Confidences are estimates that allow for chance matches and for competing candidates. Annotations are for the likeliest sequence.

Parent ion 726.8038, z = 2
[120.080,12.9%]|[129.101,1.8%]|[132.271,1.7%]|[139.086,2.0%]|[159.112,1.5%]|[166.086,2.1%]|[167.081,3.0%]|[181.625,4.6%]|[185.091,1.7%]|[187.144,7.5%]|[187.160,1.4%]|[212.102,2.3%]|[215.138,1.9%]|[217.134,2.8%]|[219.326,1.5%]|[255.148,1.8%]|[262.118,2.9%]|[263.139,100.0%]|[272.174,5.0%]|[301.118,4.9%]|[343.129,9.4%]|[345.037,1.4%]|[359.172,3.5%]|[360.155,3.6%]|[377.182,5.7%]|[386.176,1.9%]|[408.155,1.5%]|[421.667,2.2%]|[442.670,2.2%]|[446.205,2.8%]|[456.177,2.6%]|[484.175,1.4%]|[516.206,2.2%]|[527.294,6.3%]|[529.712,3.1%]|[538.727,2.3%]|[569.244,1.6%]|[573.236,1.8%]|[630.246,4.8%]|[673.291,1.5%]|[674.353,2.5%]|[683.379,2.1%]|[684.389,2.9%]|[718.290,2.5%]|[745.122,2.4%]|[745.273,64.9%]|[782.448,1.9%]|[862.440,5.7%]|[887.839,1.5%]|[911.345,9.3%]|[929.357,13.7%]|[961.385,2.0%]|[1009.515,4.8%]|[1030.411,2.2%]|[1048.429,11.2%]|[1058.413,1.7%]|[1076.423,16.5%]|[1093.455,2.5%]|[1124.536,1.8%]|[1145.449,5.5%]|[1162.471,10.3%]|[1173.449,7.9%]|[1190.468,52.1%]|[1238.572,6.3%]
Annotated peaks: 166.086 (y1), 263.139 (y2), 377.182 (y3), 386.176 (b3), 630.246 (b5), 745.273 (b6), 421.667 (b7(2+)), 929.357 (b8), 1076.423 (b9), 1190.468 (b10), 359.172 (y3-H2O), 360.155 (y3-NH3), 484.175 (b4-NH3), 911.345 (b8-H2O), 456.177 (b8-H2O(2+)), 1058.413 (b9-H2O), 529.712 (b9-H2O(2+)), 1173.449 (b10-NH3), 1048.429 (a9), 1162.471 (a10), 718.290 (precursor-NH3(2+)), 167.081 (internal PS-H2O), 185.091 (internal PS), 212.102 (internal NP), 262.118 (internal FN), 446.205 (internal PSFN), 516.206 (internal DRDE), 120.080 (F immonium)
Possible identities:
1. NDRDEDPSFNPF	99%
Mods: none | Calculated monoisotopic mass: 1451.5953 Da | Precursor error: -1.6 ppm | Cleavages seen: 8 of 11 | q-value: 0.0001 | Observed mass: 1451.593 Da | Peptide ends: one end was not made by the enzyme | Residues whose order the peaks leave open: N1-R3, D4-E5

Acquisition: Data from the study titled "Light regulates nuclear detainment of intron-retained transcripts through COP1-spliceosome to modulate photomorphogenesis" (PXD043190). The sample comes from Arabidopsis thaliana. The sample: genotype: DCS1 overexpression (YFP tag); treatment: immunoprecipitation bait DCS1 (YFP tag). The sample was digested using trypsin. Instrument and fragmentation method: Orbitrap Fusion, HCD.